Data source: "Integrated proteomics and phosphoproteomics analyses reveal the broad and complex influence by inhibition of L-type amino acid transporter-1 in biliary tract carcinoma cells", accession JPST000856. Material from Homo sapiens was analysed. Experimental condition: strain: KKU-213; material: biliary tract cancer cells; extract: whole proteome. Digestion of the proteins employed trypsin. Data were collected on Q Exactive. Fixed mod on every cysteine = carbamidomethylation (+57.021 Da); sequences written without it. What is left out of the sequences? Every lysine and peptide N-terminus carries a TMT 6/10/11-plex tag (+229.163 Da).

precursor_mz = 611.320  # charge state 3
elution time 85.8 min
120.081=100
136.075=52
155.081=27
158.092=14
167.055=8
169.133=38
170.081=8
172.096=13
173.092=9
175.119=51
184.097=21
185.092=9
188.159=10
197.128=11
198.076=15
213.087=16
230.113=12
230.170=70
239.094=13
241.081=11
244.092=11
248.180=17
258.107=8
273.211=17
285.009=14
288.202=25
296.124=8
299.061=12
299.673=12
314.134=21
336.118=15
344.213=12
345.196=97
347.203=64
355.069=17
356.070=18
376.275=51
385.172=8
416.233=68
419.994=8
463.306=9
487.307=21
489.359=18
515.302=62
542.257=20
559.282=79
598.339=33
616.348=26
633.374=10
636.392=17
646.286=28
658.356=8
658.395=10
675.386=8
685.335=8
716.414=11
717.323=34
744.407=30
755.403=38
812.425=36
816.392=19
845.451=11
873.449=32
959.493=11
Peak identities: y1 = 175.12 | y3 = 347.20 | y5 = 559.28 | y6 = 658.36 | y7 = 755.40 | y8 = 812.43 | y9 = 959.49 | b1 = 345.20 | b2 = 416.23 | b3 = 515.30 | b4 = 616.35 | b5 = 744.41 | b6 = 873.45 | y1-NH3 = 158.09 | y5-NH3 = 542.26 | b4-H2O = 598.34 | a3 = 487.31 | a5 = 716.41 | a6 = 845.45 | internal GP = 155.08 | internal PV-CO = 169.13 | internal TA = 173.09 | internal PD-CO = 185.09 | internal PV = 197.13 | internal PD = 213.09 | internal TQ = 230.11 | internal QE = 258.11 | internal PDT-H2O = 296.12 | internal PDT = 314.13 | internal PDTA = 385.17 | immonium F = 120.08 | tag ion = 230.17
Suggested sequence: N[Deamidated]AVTQEFGPVPDTAR
Est. probability: 99%
Modifications: deamidation on N1; Elemental formula: C77[13C]4H127N20[15N]O27; Calculated monoisotopic mass: 1830.9315 Da; Matched intensity: 66%; Cleavages seen: 12 of 14; Source protein: Aconitate hydratase, mitochondrial (ACO2, Q99798); Residues: 634-648; Neutral mass: 1830.938 Da